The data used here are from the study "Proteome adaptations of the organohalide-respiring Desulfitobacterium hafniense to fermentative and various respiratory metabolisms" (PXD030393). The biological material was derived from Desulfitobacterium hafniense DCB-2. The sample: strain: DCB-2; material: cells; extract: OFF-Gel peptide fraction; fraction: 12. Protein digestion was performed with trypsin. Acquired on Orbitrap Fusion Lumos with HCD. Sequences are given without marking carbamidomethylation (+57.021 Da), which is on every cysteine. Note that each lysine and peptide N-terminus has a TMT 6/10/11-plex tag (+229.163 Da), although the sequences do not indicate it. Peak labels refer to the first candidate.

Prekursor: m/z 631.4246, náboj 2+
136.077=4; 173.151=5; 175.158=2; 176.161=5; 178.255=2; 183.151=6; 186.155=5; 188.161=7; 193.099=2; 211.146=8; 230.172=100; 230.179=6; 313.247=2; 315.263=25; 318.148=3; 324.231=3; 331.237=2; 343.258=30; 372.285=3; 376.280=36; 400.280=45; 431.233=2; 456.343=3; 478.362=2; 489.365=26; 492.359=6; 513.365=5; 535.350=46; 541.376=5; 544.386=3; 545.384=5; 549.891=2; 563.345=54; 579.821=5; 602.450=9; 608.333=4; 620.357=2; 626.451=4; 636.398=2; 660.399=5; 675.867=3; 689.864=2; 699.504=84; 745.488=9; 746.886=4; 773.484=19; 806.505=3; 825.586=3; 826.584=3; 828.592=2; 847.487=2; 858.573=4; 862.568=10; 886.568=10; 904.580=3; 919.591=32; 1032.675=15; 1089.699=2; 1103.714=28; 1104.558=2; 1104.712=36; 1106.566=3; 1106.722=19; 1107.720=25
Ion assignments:
136.08  Imm-Y
183.15  int(PL-CO)
211.15  int(PL)
230.17  whole tag
315.26  a(1)
318.15  int(GYP)
324.23  int(PLL)
343.26  b(1)
372.29  a(2)
376.28  y(1)
400.28  b(2)
431.23  int(GYPL)
489.37  y(2)
535.35  a(3)
563.35  b(3)
602.45  y(3)
660.40  b(4)
699.50  y(4)
745.49  a(5)
773.48  b(5)
858.57  a(6)
862.57  y(5)
886.57  b(6)
919.59  y(6)
ID: LGYPLLK (almost certain, 99%)
PTMs: only the fixed ones
Precursor mass error: +10.7 ppm
Bond coverage: 6 of 6
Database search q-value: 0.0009
Taxon: Desulfitobacterium hafniense